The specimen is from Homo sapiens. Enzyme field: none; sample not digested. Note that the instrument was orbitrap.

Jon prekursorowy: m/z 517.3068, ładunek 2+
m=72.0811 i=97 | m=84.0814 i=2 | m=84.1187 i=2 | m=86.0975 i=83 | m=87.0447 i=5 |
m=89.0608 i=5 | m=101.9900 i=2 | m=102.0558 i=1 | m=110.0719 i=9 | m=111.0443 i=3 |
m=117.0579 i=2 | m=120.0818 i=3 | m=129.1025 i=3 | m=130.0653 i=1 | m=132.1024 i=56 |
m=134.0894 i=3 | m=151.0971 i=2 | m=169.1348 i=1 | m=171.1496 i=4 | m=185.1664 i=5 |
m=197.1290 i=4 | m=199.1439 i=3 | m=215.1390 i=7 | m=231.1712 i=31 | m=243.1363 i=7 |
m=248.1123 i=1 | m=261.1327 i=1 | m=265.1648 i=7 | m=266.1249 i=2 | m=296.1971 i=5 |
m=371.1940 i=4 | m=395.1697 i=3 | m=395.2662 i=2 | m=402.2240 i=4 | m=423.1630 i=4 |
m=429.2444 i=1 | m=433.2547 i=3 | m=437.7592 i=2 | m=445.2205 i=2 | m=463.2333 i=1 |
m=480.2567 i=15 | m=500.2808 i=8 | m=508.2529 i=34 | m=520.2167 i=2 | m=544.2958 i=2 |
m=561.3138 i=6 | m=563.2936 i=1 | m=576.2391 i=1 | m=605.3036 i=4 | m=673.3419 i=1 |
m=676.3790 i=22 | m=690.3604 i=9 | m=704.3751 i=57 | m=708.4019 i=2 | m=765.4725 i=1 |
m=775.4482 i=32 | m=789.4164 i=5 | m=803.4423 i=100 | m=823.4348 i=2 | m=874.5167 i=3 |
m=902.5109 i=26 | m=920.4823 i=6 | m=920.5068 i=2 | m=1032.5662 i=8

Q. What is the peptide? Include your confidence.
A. IEQHPVVVI
Assignment confidence: 0.99
Alternative assignments: n/a

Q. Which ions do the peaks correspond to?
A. 72.08 = imm(V) | 86.10 = imm(L/I) | 102.06 = imm(E) | 110.07 = imm(H) | 132.10 = y1 | 169.13 = int(PV-CO) | 171.15 = int(VV-CO) | 197.13 = int(PV) | 199.14 = int(VV) | 215.14 = a2 | 231.17 = y2 | 243.14 = b2 | 266.12 = int(QH) | 296.20 = int(PVV) | 371.19 = b3 | 395.17 = int(EQH) | 395.27 = int(PVVV) | 402.22 = b7^2 | 433.25 = int(HPVV) | 480.26 = a4 | 508.25 = b4 | 605.30 = b5 | 676.38 = a6 | 704.38 = b6 | 775.45 = a7 | 803.44 = b7 | 874.52 = a8 | 902.51 = b8

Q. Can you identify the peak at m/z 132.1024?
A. Peak at m/z 132.1024, assigned y1: the last residue (I), charge 1+.

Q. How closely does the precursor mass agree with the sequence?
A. Computed m/z 517.3057, giving +2.2 ppm error.

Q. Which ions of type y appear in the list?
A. y1 and y2.

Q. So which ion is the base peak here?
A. The peak at m/z 803.4423 belongs to b7, i.e. the first 7 residues (IEQHPVV), charge 1+.